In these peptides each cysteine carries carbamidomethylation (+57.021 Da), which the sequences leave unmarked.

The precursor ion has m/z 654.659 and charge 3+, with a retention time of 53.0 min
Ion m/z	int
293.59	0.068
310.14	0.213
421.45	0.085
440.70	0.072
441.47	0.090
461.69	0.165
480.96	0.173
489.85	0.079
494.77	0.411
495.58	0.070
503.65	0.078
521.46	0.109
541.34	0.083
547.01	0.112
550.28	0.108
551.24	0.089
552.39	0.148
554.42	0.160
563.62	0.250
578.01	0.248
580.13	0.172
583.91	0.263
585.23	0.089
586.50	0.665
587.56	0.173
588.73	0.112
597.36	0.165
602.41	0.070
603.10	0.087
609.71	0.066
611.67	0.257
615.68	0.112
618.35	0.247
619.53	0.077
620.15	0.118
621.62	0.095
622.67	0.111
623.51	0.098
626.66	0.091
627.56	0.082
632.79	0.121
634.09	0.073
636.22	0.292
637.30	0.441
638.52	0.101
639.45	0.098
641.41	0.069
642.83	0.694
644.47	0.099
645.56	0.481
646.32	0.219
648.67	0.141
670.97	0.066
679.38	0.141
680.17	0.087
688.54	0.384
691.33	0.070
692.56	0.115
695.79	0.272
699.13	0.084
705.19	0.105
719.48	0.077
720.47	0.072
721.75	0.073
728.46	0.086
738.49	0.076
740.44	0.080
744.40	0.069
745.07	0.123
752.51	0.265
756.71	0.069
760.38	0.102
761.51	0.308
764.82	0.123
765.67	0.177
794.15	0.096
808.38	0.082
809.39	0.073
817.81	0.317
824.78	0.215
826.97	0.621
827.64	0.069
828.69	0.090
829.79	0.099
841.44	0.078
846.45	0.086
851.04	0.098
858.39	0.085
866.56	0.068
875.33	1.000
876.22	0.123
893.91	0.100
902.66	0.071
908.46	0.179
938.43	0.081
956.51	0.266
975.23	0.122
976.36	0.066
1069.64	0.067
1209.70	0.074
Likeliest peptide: RGTLCFGTIDTWLMYK - 0.99
Formula: C89H136N22O24S2
Monoisotopic mass: 1960.9539 Da
Matched intensity: 26%
Protein: Glycerol kinase, glycosomal (GK, Q9NJP9)
Position in protein: 161-176
Taxon: Trypanosoma brucei
Order not fixed by the main ion series: R1-G2, L4-T8
Marked peaks: y2 310.14, y6 2+ 421.45, b9-H2O 2+ 494.77, y4 554.42, b12 2+ 705.19, y5 740.44, b13 2+ 761.51, b14-H2O 2+ 817.81, y13 2+ 824.78, b14 2+ 826.97, y6 841.44, y14 2+ 875.33, b15 2+ 908.46, y7-H2O 938.43, y7 956.51, y8 1069.64

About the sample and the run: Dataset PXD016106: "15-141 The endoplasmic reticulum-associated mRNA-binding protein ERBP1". Sample organism: Trypanosoma brucei. Protease for the digest: trypsin. Instrument: LTQ Orbitrap (fragmentation by CID). Fragment masses are of low resolution, good to about 0.5 m/z.